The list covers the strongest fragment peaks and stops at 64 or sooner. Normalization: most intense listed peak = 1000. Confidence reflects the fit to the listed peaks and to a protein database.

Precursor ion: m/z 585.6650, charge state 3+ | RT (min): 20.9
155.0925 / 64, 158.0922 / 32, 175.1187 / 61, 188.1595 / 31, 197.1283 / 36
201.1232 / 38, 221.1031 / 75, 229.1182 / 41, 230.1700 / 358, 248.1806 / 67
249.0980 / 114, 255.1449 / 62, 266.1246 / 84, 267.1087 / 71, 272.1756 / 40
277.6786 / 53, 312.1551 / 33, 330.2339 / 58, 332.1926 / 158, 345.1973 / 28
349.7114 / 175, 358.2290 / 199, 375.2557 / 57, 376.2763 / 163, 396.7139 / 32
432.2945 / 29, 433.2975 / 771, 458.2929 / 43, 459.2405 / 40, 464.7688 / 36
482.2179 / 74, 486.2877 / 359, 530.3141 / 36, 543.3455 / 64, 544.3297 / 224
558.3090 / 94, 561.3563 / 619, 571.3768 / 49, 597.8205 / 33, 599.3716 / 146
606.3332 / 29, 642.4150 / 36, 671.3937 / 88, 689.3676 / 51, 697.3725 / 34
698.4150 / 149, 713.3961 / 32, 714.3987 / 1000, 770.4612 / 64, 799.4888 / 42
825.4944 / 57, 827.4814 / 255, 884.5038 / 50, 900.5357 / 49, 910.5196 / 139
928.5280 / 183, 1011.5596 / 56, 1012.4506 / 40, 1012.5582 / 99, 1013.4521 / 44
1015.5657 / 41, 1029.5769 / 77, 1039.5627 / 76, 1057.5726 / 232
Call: [+229.1629]-QQLDLTEHQGK[+229.1629], probability 0.99
Molecular formula: C70[13C]8H129N19[15N]2O24 | Explained intensity: 76% | Taxon: Rattus norvegicus | Stretches of unproven order: none
Fragment annotation:
ion	m/z
b4	714.3987
y2	433.2975
y3	561.3563
b2	486.2877
intact tag	230.1700
b5	827.4814
b7	1057.5726
y3-NH3	544.3297
b1	358.2290
b6	928.5280
y4^2	349.7114
y1	376.2763
y4	698.4150
b3	599.3716
b6-H2O	910.5196
internal-EH-H2O	249.0980
internal-HQ	266.1246
a7	1029.5769
b7-H2O	1039.5627
internal-EH	267.1087
y3-H2O	543.3455
a1	330.2339
a6	900.5357
a3	571.3768
a2	458.2929
a5	799.4888
internal-LD	229.1182
internal-LD-CO	201.1232
b4-NH3	697.3725
b8^2	597.8205

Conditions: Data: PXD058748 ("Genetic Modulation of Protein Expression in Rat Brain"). Organism: Rattus norvegicus. Conditions of this sample: material: whole brain. Cleaved with trypsin. Precursors were fragmented using HCD; instrument: Orbitrap Fusion.